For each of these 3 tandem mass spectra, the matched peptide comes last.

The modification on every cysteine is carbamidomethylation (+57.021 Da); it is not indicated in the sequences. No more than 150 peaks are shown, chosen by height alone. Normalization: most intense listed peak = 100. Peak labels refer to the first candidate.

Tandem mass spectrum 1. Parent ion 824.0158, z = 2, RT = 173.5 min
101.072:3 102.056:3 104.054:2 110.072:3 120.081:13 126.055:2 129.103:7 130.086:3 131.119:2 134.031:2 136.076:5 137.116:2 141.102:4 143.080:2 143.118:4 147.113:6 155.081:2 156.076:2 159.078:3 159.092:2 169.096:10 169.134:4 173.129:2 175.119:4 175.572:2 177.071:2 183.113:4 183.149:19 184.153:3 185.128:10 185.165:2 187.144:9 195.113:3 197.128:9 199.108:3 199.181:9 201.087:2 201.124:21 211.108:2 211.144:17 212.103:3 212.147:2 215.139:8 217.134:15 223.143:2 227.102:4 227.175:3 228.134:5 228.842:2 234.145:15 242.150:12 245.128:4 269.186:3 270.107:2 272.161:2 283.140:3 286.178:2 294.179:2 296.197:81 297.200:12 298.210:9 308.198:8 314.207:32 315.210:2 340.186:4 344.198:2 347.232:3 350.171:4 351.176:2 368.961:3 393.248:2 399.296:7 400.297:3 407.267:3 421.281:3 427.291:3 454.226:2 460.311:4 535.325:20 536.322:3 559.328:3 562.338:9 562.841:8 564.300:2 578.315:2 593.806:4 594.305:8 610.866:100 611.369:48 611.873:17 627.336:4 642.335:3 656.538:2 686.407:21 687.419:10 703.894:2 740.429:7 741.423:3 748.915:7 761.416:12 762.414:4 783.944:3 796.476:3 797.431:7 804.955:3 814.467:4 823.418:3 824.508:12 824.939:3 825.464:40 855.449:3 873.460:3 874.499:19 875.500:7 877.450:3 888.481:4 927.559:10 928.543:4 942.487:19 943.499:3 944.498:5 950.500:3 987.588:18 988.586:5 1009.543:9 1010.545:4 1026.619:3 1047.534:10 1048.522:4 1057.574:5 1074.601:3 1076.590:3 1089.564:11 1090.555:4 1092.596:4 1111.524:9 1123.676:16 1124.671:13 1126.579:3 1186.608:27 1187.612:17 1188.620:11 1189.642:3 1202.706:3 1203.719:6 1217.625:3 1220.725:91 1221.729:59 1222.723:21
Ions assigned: immonium Q at 101.072, immonium E at 102.056, y1-H2O at 129.103, y1-NH3 at 130.086, y1 at 147.113, internal-PV-CO at 169.134, a2 at 173.129, b2-H2O at 183.113, internal-IP-CO at 183.149, internal-IP-CO iso1 at 184.153, internal-PP at 195.113, internal-PV at 197.128, internal-PE-CO at 199.108, internal-II-CO at 199.181, b2 at 201.124, internal-IP at 211.144, internal-IP iso1 at 212.147, internal-PE at 227.102, internal-II at 227.175, y2 at 234.145, internal-IQ at 242.150, internal-PPV at 294.179, b3-H2O at 296.197, b3-H2O iso1 at 297.200, internal-IPP at 308.198, b3 at 314.207, b3 iso1 at 315.210, internal-PEI at 340.186, y3 at 347.232, a4 at 399.296, a4 iso1 at 400.297, internal-IPPV at 407.267, internal-IIPP at 421.281, b4 at 427.291, y4 at 460.311, internal-PPVIQ at 535.325, y10²⁺ at 562.338, y10²⁺ iso1 at 562.841, y11²⁺ at 610.866, y11²⁺ iso1 at 611.369, y11²⁺ iso2 at 611.873, y6 at 686.407, y7 at 814.467, y8 at 927.559, y9 at 1026.619, y10 at 1123.676, y10 iso1 at 1124.671, y11-H2O at 1202.706, y11 at 1220.725, y11 iso1 at 1221.729, y11 iso2 at 1222.723
Best match: LSIIPPVIQPEIISK, fairly high, 90%
Modified residues: none

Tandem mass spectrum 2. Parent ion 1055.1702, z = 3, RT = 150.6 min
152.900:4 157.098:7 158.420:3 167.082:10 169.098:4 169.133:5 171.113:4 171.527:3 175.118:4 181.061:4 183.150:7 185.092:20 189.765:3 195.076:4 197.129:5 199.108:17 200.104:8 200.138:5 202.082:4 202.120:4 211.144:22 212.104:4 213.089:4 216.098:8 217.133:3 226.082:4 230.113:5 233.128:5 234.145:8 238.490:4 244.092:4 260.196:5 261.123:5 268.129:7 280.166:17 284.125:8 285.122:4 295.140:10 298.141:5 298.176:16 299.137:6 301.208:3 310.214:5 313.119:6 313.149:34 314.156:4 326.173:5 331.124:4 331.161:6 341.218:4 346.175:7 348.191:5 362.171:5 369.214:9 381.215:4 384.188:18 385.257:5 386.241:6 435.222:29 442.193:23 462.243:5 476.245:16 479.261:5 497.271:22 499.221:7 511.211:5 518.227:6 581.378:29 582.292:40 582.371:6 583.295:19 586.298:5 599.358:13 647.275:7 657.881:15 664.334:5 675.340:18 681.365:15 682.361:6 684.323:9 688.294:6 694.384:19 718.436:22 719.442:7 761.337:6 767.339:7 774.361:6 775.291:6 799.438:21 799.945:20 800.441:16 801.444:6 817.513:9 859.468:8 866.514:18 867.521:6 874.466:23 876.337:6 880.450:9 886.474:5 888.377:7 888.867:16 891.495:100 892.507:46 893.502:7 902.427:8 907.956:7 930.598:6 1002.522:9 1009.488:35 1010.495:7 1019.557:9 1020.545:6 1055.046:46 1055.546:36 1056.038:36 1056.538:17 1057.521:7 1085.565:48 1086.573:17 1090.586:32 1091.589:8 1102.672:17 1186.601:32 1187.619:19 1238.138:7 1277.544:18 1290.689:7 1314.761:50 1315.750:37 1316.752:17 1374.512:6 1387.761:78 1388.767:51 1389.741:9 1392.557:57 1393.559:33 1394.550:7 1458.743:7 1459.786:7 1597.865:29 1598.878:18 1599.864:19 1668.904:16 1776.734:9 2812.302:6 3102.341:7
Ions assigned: a2 at 171.113, b2 at 199.108, y2 at 234.145, b3-H2O at 268.129, internal-PSL-H2O at 280.166, internal-PSQ-H2O at 295.140, internal-PSL at 298.176, internal-PLV at 310.214, internal-PSQ at 313.149, internal-LDP at 326.173, y3-NH3 at 331.161, y3 at 348.191, internal-APSL at 369.214, internal-PSQA at 384.188, y4 at 435.222, internal-PSLAQ at 497.271, b5 at 518.227, y5 at 582.292, y5 iso1 at 583.295, b6 at 647.275, y6-NH3 at 664.334, y6 at 681.365, y13²⁺ at 694.384, y8-NH3 at 874.466, b8 at 876.337, y8 at 891.495, y9-NH3 at 1002.522, y9 at 1019.557, y10 at 1090.586, y10 iso1 at 1091.589, b12 at 1277.544, y12 at 1290.689, y13 at 1387.761, y13 iso1 at 1388.767, b13 at 1392.557, b13 iso1 at 1393.559
Best match: TPSTMENDSSNLDPSQAPSLAQPLVFSNSK via the M+1 peak, fairly high, 85%
Modified residues: none

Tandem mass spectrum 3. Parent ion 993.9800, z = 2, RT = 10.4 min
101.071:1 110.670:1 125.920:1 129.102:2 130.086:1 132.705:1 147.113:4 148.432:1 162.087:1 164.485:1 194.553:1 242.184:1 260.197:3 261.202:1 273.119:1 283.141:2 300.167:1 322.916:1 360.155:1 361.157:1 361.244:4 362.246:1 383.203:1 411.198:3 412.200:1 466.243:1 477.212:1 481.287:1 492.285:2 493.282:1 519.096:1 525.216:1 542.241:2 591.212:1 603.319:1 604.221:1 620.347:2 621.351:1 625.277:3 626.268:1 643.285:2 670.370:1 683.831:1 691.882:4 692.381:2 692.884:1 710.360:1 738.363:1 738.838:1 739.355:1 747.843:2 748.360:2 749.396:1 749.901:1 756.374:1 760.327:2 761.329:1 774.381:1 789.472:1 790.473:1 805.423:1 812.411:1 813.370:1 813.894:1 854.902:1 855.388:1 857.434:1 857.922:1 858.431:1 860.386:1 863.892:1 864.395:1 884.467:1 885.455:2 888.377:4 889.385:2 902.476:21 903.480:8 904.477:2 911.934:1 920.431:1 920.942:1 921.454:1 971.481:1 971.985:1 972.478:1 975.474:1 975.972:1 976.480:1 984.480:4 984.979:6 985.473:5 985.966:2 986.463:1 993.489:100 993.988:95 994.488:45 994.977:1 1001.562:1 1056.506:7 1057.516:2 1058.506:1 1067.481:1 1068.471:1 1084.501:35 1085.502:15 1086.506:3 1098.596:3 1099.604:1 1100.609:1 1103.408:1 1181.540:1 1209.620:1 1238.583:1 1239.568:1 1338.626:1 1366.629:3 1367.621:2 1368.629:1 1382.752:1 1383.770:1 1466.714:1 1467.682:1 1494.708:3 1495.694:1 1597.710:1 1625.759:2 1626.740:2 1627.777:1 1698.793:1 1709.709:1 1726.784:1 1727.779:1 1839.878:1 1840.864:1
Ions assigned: immonium Q at 101.071, y1-H2O at 129.102, y1-NH3 at 130.086, y1 at 147.113, y2-H2O at 242.184, y2 at 260.197, y2 iso1 at 261.202, b3 at 273.119, internal-PGQ at 283.141, b4 at 360.155, y3 at 361.244, y3 iso1 at 362.246, internal-PGQQ at 411.198, internal-PGQQ iso1 at 412.200, internal-RQPV at 481.287, y4 at 492.285, internal-PGQQM at 542.241, y5-NH3 at 603.319, b6 at 604.221, y5 at 620.347, y5 iso1 at 621.351, internal-PGQQMT at 643.285, b13²⁺ at 683.831, y12²⁺ at 691.882, y12²⁺ iso1 at 692.381, y12²⁺ iso2 at 692.884, b14-H2O²⁺ at 738.838, b14²⁺ at 747.843, y13²⁺ at 749.396, y13²⁺ iso1 at 749.901, b7 at 760.327, b7 iso1 at 761.329, y7 at 805.423, b15²⁺ at 813.370, b16-H2O²⁺ at 854.902, b16-NH3²⁺ at 855.388, y15²⁺ at 857.434, a8 at 860.386, b16²⁺ at 863.892, b16²⁺ iso1 at 864.395, y8-H2O at 884.467, y8-NH3 at 885.455, b8 at 888.377, b8 iso1 at 889.385, y8 at 902.476, y8 iso1 at 903.480, y8 iso2 at 904.477, b17-NH3²⁺ at 911.934, b17²⁺ at 920.431, y16²⁺ at 921.454, prec-H2O²⁺ at 984.480, prec-NH3²⁺ at 984.979, prec-NH3²⁺ iso1 at 985.473, prec-NH3²⁺ iso2 at 985.966, prec-NH3²⁺ iso3 at 986.463, prec²⁺ at 993.489, prec²⁺ iso1 at 993.988, prec²⁺ iso2 at 994.488, a10 at 1056.506, a10 iso1 at 1057.516, b10-NH3 at 1067.481, b10 at 1084.501, b10 iso1 at 1085.502, b10 iso2 at 1086.506, y10 at 1098.596, y10 iso1 at 1099.604, y10 iso2 at 1100.609, b11 at 1181.540, y11-NH3 at 1209.620, b12 at 1238.583, b13 at 1366.629, b13 iso1 at 1367.621, b13 iso2 at 1368.629, y12 at 1382.752, b14 at 1494.708, a16 at 1698.793, b16 at 1726.784, b16 iso1 at 1727.779, b17 at 1839.878
Best match: SGQSEDRQPVPGQQMTLK via the M+1 peak, fairly high, 90%
Modified residues: none

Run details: Organism: Homo sapiens. enzyme=trypsin. Fragmentation by HCD.